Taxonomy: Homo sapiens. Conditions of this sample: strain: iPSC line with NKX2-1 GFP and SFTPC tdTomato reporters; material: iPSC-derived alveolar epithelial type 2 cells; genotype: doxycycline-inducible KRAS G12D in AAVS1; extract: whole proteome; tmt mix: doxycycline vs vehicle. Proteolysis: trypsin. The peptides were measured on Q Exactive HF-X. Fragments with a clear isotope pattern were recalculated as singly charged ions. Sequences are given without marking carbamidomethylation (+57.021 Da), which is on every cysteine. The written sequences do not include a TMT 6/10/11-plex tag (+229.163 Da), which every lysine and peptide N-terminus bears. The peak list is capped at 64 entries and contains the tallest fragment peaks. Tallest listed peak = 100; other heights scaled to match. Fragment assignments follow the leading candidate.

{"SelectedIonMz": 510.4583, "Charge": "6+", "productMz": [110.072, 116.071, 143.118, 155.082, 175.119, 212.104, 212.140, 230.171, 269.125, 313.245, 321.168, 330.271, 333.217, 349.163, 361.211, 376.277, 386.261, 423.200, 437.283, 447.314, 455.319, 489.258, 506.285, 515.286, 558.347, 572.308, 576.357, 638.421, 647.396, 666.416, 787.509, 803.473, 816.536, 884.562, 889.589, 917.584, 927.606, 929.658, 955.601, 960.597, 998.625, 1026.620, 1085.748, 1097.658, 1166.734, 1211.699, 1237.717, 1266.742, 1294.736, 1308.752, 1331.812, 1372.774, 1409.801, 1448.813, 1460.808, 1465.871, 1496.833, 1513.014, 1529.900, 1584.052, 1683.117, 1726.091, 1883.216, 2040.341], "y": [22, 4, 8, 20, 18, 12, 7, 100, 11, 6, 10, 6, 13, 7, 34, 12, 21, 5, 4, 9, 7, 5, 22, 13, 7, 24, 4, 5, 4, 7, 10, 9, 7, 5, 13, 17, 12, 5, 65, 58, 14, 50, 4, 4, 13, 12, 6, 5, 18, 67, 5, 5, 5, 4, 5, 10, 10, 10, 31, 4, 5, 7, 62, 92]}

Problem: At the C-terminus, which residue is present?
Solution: Arginine [R].

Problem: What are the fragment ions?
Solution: y1+ at 175.12 | y4+ at 506.29 | y6+ at 960.60 | y7+ at 1097.66 | y9+ at 1211.70 | y10+ at 1308.75 | y11+ at 1409.80 | y12+ at 1496.83 | b1+ at 361.21 | b3+ at 515.29 | b4+ at 572.31 | b6+ at 1026.62 | b9+ at 1237.72 | b10+ at 1294.74 | b12+ at 1448.81 | y4-NH3+ at 489.26 | a1+ at 333.22 | a6+ at 998.63 | a10+ at 1266.74 | int(PGG) at 212.10 | int(PGGG) at 269.13 | int(PGGH) at 349.16 | int(PGGGPG) at 423.20 | int(PGGPK) at 666.42 | int(PGGHPK) at 803.47 | Imm-H at 110.07 | cleaved tag at 230.17

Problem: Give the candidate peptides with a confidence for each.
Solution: MPGGPKPGGGPGLSTPGGHPKPPHR, secure

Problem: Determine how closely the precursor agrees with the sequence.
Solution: The expected m/z is 510.4583, making the error -0.1 ppm.

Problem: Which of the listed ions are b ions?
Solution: b1, b3, b4, b6, b9, b10 and b12.

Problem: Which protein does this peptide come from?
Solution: Splicing factor, proline- and glutamine-rich (SFPQ, P23246), residues 212 to 236.